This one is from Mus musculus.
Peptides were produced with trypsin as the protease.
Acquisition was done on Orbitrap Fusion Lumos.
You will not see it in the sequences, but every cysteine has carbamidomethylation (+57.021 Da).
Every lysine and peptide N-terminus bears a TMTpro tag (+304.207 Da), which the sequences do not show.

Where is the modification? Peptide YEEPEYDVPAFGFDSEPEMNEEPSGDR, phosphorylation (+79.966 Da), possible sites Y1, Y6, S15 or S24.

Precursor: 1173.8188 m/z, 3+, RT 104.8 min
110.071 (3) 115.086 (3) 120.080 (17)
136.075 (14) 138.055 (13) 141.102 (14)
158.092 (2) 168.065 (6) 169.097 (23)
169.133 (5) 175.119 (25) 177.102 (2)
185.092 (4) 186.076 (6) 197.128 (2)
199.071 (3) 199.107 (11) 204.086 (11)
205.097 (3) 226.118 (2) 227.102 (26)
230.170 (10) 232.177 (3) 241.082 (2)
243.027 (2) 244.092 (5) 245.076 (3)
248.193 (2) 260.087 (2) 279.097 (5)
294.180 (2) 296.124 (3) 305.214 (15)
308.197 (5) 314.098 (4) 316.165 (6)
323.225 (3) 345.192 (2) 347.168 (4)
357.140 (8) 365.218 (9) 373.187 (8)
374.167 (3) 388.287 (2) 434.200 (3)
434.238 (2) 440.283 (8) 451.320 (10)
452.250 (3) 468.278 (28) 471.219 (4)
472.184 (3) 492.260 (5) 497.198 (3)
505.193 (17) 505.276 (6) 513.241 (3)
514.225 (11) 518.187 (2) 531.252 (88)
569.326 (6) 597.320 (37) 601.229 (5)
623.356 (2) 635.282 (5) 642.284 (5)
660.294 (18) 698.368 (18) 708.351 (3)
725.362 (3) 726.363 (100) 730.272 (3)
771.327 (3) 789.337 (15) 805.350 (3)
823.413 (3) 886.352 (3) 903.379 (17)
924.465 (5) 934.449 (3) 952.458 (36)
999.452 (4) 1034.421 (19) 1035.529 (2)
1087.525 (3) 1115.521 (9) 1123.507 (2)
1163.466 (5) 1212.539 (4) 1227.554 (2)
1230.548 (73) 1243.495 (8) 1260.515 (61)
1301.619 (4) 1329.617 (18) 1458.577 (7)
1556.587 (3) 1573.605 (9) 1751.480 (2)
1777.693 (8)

S15, not Y6, is consistent with b6 at 1115.521, b7 at 1230.548 and b8 at 1329.617. Take y5 at 531.252, y9 at 1034.421 and y11 at 1260.515: this evidence fits S15 and not S24. Take b2 at 597.320, b3 at 726.363 and b7 at 1230.548: this evidence fits S15 and not Y1. Position of the modification: S15. Written out: YEEPEYDVPAFGFDS[+79.9663]EPEMNEEPSGDR.

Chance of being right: 0.99
Matched peaks: imm. F 120.08; imm. Y 136.08; int PA-28 141.10; y1-17 158.09; int PA 169.10; int VP-28 169.13; y1 175.12; int FG-28 177.10; int PS 185.09; int VP 197.13; int EP-28 199.11; int FG 205.10; int EP 227.10; int NE 244.09; int SGD 260.09; int YD 279.10; intact tag 305.21; int PAF 316.17; y3 347.17; int PSGD 357.14; int PAFG 373.19; y4 434.20; a1 440.28; b1 468.28; int PEMN 472.18; int PEYD 505.19; y5-18 513.24; y5-17 514.23; y5 531.25; a2 569.33; b2 597.32; int PEMNE 601.23; int PAFGFD 635.28; y6-18 642.28; y6 660.29; a3 698.37; b3-18 708.35; b3 726.36; int PEMNEE 730.27; y7-18 771.33; y7 789.34; b4 823.41; y8-17 886.35; y8 903.38; a5 924.47; b5-18 934.45; b5 952.46; y9 1034.42; a6 1087.53; b6 1115.52; y10 1163.47; b7-18 1212.54; b7 1230.55; y11-17 1243.50; y11 1260.52; a8 1301.62; b8 1329.62; y13-98 1458.58; y14-98 1573.61; y16-98 1777.69